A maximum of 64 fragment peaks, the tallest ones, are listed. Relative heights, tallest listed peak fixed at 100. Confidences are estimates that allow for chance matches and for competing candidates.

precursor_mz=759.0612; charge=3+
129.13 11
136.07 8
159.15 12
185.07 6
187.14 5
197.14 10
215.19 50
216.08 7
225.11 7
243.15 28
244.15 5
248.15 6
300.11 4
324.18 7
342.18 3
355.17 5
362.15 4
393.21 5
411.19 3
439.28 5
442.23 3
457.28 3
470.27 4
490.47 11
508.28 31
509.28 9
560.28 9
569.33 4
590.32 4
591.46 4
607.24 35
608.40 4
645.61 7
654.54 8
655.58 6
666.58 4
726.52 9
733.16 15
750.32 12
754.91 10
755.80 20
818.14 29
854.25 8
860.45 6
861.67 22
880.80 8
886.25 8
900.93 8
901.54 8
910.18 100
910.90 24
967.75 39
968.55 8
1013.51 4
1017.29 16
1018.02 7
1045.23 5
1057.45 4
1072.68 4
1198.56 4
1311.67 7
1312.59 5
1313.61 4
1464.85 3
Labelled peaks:
y_2 248.15
y_3 411.19
y_4 508.28
y_6 750.32
y_9++ 560.28
y_12 1464.85
y_12++ 733.16
y_14++ 818.14
y_15++ 861.67
y_16++ 910.18
y_16+++ 607.24
y_17++ 967.75
y_18++ 1017.29
b_2 243.15
b_3 342.18
b_4 457.28
y_1-H2O 129.13
y_3-H2O 393.21
y_7-H2O 860.45
y_16-H2O++ 900.93
b_2-H2O 225.11
b_3-H2O 324.18
b_4-H2O 439.28
a_2 215.19
Y immonium 136.07
y_4 13C 509.28
Plausible peptides: {"ELVDPSGLSEEQLKEIPYTK": "99%"}
PTMs: none
Calculated mass: 2274.1631 Da
Mass error: -0.6 ppm
Matched intensity: 64%
Cleavages seen: 11 of 19
Taxon: Mus musculus
Observed mass: 2274.162 Da
Residues the ladder does not order: E1-L2, G7-L8, S9-E11, Q12-K14, E15-I16, T19-K20

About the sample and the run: Sample from Mus musculus. Digest: trypsin. Acquisition: HCD on Orbitrap Fusion. Expect fragment mass errors of up to 0.5 m/z.